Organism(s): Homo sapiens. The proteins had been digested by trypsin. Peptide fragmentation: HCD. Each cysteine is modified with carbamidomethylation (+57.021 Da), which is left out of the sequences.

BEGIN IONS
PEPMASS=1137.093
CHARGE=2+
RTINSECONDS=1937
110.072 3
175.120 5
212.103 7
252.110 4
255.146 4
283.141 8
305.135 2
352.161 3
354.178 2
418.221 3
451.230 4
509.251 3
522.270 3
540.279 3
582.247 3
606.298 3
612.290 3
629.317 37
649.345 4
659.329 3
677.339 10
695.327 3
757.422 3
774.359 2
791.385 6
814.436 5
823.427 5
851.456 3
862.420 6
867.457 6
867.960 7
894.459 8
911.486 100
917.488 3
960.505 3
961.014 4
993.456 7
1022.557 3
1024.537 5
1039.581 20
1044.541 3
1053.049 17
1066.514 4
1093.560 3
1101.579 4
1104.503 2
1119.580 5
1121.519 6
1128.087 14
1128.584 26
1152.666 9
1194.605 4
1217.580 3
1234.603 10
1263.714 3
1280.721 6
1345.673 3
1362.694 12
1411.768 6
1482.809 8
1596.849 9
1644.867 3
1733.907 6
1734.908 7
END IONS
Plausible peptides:
- APGGASVHNAMQLKPGKPNGWR (confidence 0.99)
Modified residues: none; Calculated mass: 2272.1647 Da; Explained intensity: 89%; Protein: ADP-ribosylhydrolase ARH1 (ADPRH, P54922); Residues: 98-119; Neutral mass: 2272.171 Da; Residues the ladder does not order: S6-V7, G16-K17, P18-N19, G20-W21
Interpreted peaks:
imm. H 110.072
y1 175.120
internal-PN 212.103
internal-HN 252.110
a4 255.146
b4 283.141
b5 354.178
y3 418.221
b7-H2O 522.270
b7 540.279
y5-NH3 612.290
y5 629.317
a8 649.345
b8-H2O 659.329
b8 677.339
b9-NH3 774.359
b9 791.385
y7 814.436
b10 862.420
y15(2+) 867.457
y15(2+) isotope 867.960
y8-NH3 894.459
y8 911.486
y17(2+) 960.505
y17(2+) isotope 961.014
b11 993.456
y9-NH3 1022.557
y19(2+) 1024.537
y9 1039.581
y20-NH3(2+) 1044.541
y20(2+) 1053.049
y21(2+) 1101.579
b12 1121.519
p-H2O(2+) 1128.087
p-NH3(2+) 1128.584
y10 1152.666
b13-NH3 1217.580
b13 1234.603
y11 1280.721
b14-NH3 1345.673
b14 1362.694
y12 1411.768
y13 1482.809
y14 1596.849
b17 1644.867
y15 1733.907
y15 isotope 1734.908